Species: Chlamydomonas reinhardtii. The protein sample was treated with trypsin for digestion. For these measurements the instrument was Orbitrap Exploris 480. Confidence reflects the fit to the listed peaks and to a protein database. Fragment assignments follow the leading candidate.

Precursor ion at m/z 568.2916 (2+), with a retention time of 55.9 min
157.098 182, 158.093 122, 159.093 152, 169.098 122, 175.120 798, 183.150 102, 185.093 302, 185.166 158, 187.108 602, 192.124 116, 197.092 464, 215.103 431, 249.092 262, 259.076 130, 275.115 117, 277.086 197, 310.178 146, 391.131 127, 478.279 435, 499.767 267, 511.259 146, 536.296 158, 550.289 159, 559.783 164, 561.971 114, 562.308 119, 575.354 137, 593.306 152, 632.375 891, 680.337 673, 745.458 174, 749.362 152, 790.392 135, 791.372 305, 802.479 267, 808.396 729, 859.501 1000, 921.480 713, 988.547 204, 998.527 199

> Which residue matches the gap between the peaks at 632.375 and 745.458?
A difference of 113.083 is observed; it matches leucine or isoleucine (L/I), residue mass 113.084.

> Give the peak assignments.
{"y1-17": 158.093, "y1": 175.120, "a2": 249.092, "b2-18": 259.076, "b2": 277.086, "b4": 391.131, "prec-64^2": 536.296, "prec-17^2": 559.783, "y5": 575.354, "y6": 632.375, "y7": 745.458, "y8": 802.479, "y9": 859.501, "y10": 988.547}

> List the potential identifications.
M(+15.99)EGGLGSSLLR (99%)

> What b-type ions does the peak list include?
b2 and b4.